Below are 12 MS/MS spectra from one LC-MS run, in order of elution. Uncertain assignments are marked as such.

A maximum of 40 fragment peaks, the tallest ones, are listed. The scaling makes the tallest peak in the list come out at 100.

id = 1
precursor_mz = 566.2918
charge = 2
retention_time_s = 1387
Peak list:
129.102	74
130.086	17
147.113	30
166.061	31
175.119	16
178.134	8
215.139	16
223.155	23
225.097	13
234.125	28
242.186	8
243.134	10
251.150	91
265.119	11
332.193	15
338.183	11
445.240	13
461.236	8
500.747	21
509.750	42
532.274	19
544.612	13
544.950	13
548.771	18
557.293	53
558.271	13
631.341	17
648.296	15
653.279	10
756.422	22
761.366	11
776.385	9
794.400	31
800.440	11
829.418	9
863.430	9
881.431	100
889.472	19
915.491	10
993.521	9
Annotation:
y1-H2O: 129.10
y1-NH3: 130.09
y1: 147.11
a2: 223.16
int(HS): 225.10
b2: 251.15
y4: 332.19
b3: 338.18
y5: 461.24
y10-H2O++: 500.75
y10++: 509.75
y6: 532.27
p-H2O++: 557.29
y7: 631.34
y8-H2O: 776.39
y8: 794.40
y9-H2O: 863.43
y9: 881.43
Leading candidate: LHSYVAEGGAK
Reliability: very strong
Other contenders: none
Molecular formula: C50H78N14O16 | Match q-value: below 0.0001

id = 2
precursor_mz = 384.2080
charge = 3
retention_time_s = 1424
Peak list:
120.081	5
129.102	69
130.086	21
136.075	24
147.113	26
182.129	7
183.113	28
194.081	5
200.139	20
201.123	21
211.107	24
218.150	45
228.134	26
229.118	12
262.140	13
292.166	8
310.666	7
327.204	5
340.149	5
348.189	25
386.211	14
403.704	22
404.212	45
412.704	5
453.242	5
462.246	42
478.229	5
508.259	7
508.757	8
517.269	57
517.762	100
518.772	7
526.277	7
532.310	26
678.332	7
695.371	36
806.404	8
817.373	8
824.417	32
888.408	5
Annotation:
y1-H2O: 129.10
y1-NH3: 130.09
imm. Y: 136.08
y1: 147.11
a2: 200.14
y2-NH3: 201.12
b2-NH3: 211.11
y2: 218.15
b2: 228.13
int(VE): 229.12
int(YK): 292.17
b3: 327.20
y6++: 348.19
y7-H2O++: 403.70
y4: 404.21
y7++: 412.70
y8-H2O++: 453.24
y8++: 462.25
int(EYKG): 478.23
y9-H2O++: 517.27
y9-NH3++: 517.76
y9++: 526.28
y5: 532.31
y6: 695.37
y7-H2O: 806.40
y7: 824.42
Leading candidate: VQVEYKGEAK
Reliability: very strong
Other contenders: none
Molecular formula: C51H83N13O17 | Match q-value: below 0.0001

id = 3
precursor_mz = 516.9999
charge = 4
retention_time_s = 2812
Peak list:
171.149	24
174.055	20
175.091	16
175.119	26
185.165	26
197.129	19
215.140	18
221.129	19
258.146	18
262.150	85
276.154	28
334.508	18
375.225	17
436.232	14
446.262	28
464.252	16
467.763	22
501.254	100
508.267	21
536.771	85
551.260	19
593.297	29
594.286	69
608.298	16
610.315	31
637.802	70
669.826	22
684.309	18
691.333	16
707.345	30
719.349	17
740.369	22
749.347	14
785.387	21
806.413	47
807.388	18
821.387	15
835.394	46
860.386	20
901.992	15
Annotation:
y1: 175.12
a2: 215.14
int(KE): 258.15
y2: 262.15
y8+++: 334.51
y8++: 501.25
y9++: 536.77
y10++: 594.29
b5-H2O: 610.32
y11++: 637.80
Leading candidate: ELKEQYSDAPEEIRDSR
Reliability: strong
Other contenders: none
Molecular formula: C86H137N25O34 | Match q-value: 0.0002

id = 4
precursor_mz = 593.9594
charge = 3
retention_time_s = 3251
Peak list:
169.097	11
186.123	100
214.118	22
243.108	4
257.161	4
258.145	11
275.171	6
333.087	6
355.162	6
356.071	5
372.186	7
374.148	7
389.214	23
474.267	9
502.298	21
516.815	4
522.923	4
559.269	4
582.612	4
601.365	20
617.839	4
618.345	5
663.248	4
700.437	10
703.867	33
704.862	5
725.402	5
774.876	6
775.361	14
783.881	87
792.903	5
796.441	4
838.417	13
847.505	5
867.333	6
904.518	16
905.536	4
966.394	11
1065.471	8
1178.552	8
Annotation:
a2: 186.12
b2: 214.12
int(NQ): 243.11
y2-H2O: 257.16
y2-NH3: 258.15
y2: 275.17
int(C(+57.02)GD): 333.09
y3-NH3: 372.19
b3: 374.15
y3: 389.21
y4: 502.30
y9++: 516.82
y14+++: 522.92
y5: 601.37
y11++: 617.84
y11++ 13C: 618.35
y6: 700.44
y13++: 703.87
y14-H2O++: 774.88
y14-NH3++: 775.36
y14++: 783.88
y7: 847.51
y8: 904.52
Leading candidate: NVC(+57.02)GDSDKGFVVINQK
Reliability: very strong
Other contenders: none
Molecular formula: C75H122N22O26S | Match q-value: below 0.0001

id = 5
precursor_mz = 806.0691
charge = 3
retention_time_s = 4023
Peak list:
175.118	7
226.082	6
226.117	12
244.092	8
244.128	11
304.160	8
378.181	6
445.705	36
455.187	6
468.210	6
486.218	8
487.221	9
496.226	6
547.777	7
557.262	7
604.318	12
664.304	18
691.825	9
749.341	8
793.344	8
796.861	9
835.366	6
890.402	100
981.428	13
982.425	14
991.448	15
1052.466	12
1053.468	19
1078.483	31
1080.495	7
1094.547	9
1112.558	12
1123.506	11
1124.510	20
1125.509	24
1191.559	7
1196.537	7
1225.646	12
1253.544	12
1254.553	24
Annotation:
b2-H2O: 226.08
b2: 244.09
y3: 378.18
y9++: 445.71
b5-H2O: 455.19
y10-H2O++: 487.22
y10++: 496.23
b11-H2O++: 547.78
b12-H2O++: 604.32
y7: 664.30
y8: 793.34
y9: 890.40
y10: 991.45
y11: 1078.48
b11-H2O: 1094.55
b11: 1112.56
y12: 1191.56
b12: 1225.65
Leading candidate: ENTGAAEKPITILSTPEGASAAC(+57.02)K
Reliability: strong
Other contenders: none
Molecular formula: C101H170N28O38S | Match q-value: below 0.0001

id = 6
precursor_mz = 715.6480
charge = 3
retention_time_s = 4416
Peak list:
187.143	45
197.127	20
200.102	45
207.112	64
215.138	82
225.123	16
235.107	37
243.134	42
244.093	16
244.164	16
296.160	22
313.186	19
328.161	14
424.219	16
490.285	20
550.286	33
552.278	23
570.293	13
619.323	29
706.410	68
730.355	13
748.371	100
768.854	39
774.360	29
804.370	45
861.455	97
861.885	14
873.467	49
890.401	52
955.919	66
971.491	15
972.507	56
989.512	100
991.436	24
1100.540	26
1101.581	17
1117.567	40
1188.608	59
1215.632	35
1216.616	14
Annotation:
a2: 207.11
b2: 235.11
int(GDA): 244.09
y12++: 768.85
y13++: 804.37
y14++: 861.89
y15++: 890.40
y16++: 955.92
y17++: 991.44
Leading candidate: YAMGDAPDYDRSQWLNDK
Reliability: strong
Other contenders: none
Molecular formula: C93H133N25O32S | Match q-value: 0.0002

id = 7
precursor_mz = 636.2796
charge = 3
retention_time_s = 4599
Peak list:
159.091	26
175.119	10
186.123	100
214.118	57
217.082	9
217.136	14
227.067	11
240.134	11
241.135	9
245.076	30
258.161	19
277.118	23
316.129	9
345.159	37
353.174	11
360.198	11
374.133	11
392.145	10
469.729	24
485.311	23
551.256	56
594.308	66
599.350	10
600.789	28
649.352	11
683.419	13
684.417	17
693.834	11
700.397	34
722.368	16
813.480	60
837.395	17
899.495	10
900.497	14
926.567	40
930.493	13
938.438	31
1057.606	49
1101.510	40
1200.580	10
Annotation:
imm. W: 159.09
y1: 175.12
a2: 217.08
b2-H2O: 227.07
b2: 245.08
int(FE): 277.12
int(EW): 316.13
y6-NH3++: 353.17
y3: 360.20
b3-H2O: 374.13
b3: 392.15
y8++: 469.73
y9++: 551.26
y5: 594.31
y10++: 600.79
y11++: 693.83
y6: 722.37
y7: 837.40
y8: 938.44
y9: 1101.51
y10: 1200.58
Leading candidate: EDFEWVYTDQPHANR
Reliability: very strong
Other contenders: none
Molecular formula: C85H115N23O28 | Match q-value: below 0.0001
Probably mixed in: NVMILTNPVAAK/2 at m/z 635.86, with b2 214.12, b3 345.16, y5 485.31, y6 599.35, y7 700.40, y8 813.48, y9 926.57, y10 1057.61

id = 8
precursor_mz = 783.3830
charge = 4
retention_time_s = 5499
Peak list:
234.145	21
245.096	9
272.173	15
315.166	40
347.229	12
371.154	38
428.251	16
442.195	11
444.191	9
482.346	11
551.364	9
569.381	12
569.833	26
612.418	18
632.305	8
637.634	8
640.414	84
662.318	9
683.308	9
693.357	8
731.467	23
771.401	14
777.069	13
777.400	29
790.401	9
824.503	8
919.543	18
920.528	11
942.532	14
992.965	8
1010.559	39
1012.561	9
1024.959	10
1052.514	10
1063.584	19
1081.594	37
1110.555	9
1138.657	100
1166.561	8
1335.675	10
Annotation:
int(NSL): 315.17
y3: 347.23
int(PSAD): 371.15
int(PSADA): 442.20
b4: 482.35
b5-H2O: 551.36
b5: 569.38
a6: 612.42
b6: 640.41
b8: 824.50
b10: 1010.56
b11-H2O: 1063.58
b11: 1081.59
y9: 1110.56
Leading candidate: RVIISAPSADAPMFVM(+15.99)GM(+15.99)NQDKYDNSLK
Reliability: very weak
Other contenders: RVIISAPSADAPM(+15.99)FVM(+15.99)GMNQDKYDNSLK, very weak; RVIISAPSADAPM(+15.99)FVMGM(+15.99)NQDKYDNSLK, very weak

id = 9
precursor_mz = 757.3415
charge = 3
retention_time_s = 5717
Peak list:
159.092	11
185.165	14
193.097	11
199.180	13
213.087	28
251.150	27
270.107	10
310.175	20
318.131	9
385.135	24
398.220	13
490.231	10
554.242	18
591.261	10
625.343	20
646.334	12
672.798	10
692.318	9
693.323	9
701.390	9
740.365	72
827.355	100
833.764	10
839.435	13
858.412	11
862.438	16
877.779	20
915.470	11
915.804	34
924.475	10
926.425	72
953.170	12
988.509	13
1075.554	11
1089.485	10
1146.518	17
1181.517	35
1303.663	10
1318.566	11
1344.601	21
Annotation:
imm. W: 159.09
int(DP): 213.09
b2: 251.15
int(PDG): 270.11
y2: 310.18
int(DPDG): 385.14
b3: 398.22
y4: 554.24
b12++: 591.26
b6: 625.34
b13++: 672.80
b7: 740.37
y6: 827.36
y7: 926.43
y8: 1089.49
y9: 1146.52
b12: 1181.52
y11: 1318.57
b13: 1344.60
Leading candidate: LHFGAVDPDGDGYVSWDEYK
Reliability: strong
Other contenders: none
Molecular formula: C104H140N24O34 | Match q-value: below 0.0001

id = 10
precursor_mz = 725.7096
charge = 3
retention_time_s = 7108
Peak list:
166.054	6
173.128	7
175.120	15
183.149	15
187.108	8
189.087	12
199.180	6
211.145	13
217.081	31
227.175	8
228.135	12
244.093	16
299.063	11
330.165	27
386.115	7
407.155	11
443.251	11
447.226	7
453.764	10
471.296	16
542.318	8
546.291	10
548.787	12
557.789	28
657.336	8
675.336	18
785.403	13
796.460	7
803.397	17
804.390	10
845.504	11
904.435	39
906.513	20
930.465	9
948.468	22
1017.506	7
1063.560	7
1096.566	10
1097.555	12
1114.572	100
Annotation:
y1: 175.12
int(LP-CO): 183.15
a2: 189.09
int(LL-CO): 199.18
int(LP): 211.15
b2: 217.08
int(LL): 227.18
int(DQ): 244.09
b3: 330.17
int(DQY): 407.16
b4: 443.25
b5: 542.32
y4: 546.29
y9-H2O++: 548.79
y9++: 557.79
b6: 657.34
y5: 675.34
b7: 785.40
y6: 803.40
y7: 904.44
b8-H2O: 930.47
b8: 948.47
y8: 1017.51
y9-H2O: 1096.57
y9-NH3: 1097.56
y9: 1114.57
Leading candidate: SELLVDQYLPLTQEELER
Reliability: very strong
Other contenders: none
Molecular formula: C96H155N23O34 | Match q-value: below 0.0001

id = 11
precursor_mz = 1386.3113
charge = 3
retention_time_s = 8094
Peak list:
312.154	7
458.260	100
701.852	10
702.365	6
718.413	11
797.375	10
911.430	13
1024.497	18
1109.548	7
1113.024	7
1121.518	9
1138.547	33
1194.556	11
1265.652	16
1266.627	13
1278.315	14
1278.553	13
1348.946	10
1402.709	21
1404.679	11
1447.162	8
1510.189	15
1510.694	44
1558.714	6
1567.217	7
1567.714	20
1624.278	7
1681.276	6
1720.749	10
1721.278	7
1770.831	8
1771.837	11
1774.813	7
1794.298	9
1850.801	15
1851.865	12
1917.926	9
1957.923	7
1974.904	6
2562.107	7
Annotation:
int(PDV): 312.15
y4: 458.26
y12++: 701.85
y6: 718.41
b7: 797.38
b8: 911.43
b9: 1024.50
y9: 1109.55
b10-NH3: 1121.52
b10: 1138.55
y11: 1265.65
y12: 1402.71
y26++: 1510.19
y26++ 13C: 1510.69
y27-NH3++: 1558.71
y27++: 1567.22
y27++ 13C: 1567.71
b16: 1770.83
b16 13C: 1771.84
Leading candidate: IPDPSTWNLNPDASYVYFC(+57.02)ANETVHGVEFDFIPDVK
Reliability: strong
Other contenders: none
Molecular formula: C191H270N44O59S | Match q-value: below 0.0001

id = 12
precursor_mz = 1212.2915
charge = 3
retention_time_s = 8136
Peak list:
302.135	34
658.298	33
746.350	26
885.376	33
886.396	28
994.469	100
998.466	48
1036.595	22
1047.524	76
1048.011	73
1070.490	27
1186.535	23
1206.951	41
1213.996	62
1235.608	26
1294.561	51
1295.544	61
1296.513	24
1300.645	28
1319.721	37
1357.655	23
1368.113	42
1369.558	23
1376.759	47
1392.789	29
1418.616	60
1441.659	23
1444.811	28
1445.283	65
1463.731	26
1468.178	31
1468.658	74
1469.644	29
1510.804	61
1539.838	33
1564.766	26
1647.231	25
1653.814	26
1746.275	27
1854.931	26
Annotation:
b3: 302.14
b8: 885.38
b9: 998.47
y9: 1036.60
b14: 1441.66
b16: 1653.81
Leading candidate: VSDDTVMHLATAEALVEADKFQNLTQLYSLLAK
Reliability: weak
Other contenders: none

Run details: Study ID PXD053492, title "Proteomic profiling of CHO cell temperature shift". The sample is from Cricetulus griseus. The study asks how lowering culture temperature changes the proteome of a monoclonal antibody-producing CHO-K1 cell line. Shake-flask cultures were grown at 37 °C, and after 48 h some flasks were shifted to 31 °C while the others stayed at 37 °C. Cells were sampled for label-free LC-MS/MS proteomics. The sample: strain: CHO-K1 (monoclonal antibody producing); material: cells; medium: SFM-II; treatment: 37 °C (no shift). Enzyme used for proteolysis: trypsin. Peptides were fragmented with HCD and the spectra were recorded on Orbitrap Eclipse.